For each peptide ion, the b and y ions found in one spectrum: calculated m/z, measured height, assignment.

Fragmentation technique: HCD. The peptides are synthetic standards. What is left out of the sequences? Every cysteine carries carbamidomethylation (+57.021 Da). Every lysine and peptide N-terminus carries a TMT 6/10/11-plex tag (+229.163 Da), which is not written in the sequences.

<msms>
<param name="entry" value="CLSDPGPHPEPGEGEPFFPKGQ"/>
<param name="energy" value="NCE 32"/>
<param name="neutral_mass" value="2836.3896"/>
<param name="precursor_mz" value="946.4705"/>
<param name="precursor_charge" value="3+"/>
<x>390.2009 503.2849 525.3027 547.2686 561.3558 590.3170 595.7949 658.4086 660.3162 705.3439 759.8931 801.8746 802.3967 805.4769 859.4181 872.9408 894.9067 941.4703 989.9966 1016.9672 1049.5981 1067.0338 1090.5015 1093.5298 1224.6053 1235.6622 1518.7791 1744.8744</x>
<h>60 30 20 110 10 20 20 240 140 999 120 20 20 50 70 70 40 20 20 10 140 450 10 80 10 30 50 10</h>
<label>"b1" "b2" "y7^2+" "b8^2+" "y3" "b3" "b9^2+" "y4" "b10^2+" "b4" "y12^2+" "b13^2+" "b5" "y5" "b6" "y14^2+" "b15^2+" "y15^2+" "y16^2+" "b17^2+" "y7" "y18^2+" "b18^2+" "b8" "y21^2+" "y9" "y12" "y14"</label>
</msms>

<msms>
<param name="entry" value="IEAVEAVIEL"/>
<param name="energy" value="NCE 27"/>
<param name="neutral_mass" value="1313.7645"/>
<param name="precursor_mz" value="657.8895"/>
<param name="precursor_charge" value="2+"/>
<x>132.1019 261.1445 343.2543 374.2286 473.2970 543.3340 544.3341 642.4024 771.4450 772.4451 842.4821 843.4822 941.5505 1054.6345</x>
<h>44 189 11 144 11 33 22 78 200 255 566 999 599 155</h>
<label>"y1" "y2" "b1" "y3" "y4" "b3" "y5" "b4" "b5" "y7" "b6" "y8" "b7" "b8"</label>
</msms>

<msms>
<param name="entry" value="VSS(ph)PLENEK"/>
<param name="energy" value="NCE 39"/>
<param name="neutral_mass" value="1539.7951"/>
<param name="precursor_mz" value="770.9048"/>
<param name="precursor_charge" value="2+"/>
<x>329.2386 376.2757 416.2707 505.3183 619.3613 748.4039 793.4058 861.4879 922.4484 958.5406</x>
<h>999 879 370 290 500 260 40 70 60 579</h>
<label>"b1" "y1" "b2" "y2" "y3" "y4" "b5" "y5" "b6" "y6"</label>
</msms>

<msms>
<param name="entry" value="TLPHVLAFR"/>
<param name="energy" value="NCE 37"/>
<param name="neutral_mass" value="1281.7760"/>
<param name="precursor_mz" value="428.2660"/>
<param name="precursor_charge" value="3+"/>
<x>175.1190 322.1874 331.2179 339.7104 371.7216 389.2447 393.2245 444.3019 506.3085 541.3547 605.3770 678.4136 742.4359 839.4886</x>
<h>130 30 180 140 20 20 100 999 350 90 260 60 60 20</h>
<label>"y1" "y2" "b1" "b4^2+" "y6^2+" "b5^2+" "y3" "b2" "y4" "b3" "y5" "b4" "y6" "y7"</label>
</msms>

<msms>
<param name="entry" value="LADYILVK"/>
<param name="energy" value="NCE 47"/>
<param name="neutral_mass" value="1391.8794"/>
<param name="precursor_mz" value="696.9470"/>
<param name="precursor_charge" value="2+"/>
<x>343.2543 376.2757 414.2914 475.3441 529.3184 588.4282 692.3817 701.5123 805.4657 864.5756 918.5498</x>
<h>420 450 160 200 999 140 330 40 160 30 60</h>
<label>"b1" "y1" "b2" "y2" "b3" "y3" "b4" "y4" "b5" "y5" "b6"</label>
</msms>

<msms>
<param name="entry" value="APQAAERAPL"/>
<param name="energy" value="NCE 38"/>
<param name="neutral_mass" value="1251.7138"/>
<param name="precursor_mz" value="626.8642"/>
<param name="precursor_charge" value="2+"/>
<x>229.1547 300.1918 301.2073 398.2601 428.2378 456.2929 476.7642 477.2719 512.7905 526.3187 561.3169 585.3355 597.3558 656.3726 668.3929 727.4097 797.4355 855.4683 952.5211 953.5366 1024.5737</x>
<h>480 70 999 20 20 170 140 729 140 110 40 30 190 70 140 130 110 70 789 380 60</h>
<label>"y2" "y3" "b1" "b2" "y8^2+" "y4" "y9^2+" "b7^2+" "b8^2+" "b3" "b9^2+" "y5" "b4" "y6" "b5" "y7" "b6" "y8" "y9" "b7" "b8"</label>
</msms>